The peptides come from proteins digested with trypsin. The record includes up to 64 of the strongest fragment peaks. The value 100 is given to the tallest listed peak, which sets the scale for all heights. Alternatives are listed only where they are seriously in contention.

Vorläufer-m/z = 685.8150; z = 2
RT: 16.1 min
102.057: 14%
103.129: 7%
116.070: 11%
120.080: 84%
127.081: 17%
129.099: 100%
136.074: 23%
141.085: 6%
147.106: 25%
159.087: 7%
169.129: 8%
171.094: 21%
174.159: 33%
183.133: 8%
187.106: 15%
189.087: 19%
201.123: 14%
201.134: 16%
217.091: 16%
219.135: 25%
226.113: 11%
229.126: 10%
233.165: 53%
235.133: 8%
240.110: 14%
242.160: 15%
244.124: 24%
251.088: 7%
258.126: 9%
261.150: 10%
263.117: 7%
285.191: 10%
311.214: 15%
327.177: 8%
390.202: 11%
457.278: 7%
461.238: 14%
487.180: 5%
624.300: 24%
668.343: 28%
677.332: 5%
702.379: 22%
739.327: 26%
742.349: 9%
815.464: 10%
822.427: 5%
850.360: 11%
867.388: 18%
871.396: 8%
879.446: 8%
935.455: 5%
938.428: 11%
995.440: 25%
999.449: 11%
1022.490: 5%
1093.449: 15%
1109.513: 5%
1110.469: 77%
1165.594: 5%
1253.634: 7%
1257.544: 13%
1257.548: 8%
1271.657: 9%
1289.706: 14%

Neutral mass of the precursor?
With 1.00728 as the proton mass, (m/z − 1.00728) × 2 = 1369.615 Da.

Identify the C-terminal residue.
The residue is lysine (K).

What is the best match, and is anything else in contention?
LFDGAQDYANEK (0.99)

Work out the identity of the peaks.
{"102.057": "immonium E", "120.080": "immonium F", "136.074": "immonium Y", "233.165": "a2", "390.202": "y3", "461.238": "y4", "624.300": "y5", "739.327": "y6", "850.360": "y7-NH3", "867.388": "y7", "938.428": "y8", "995.440": "y9", "1093.449": "y10-NH3", "1110.469": "y10", "1257.544": "y11"}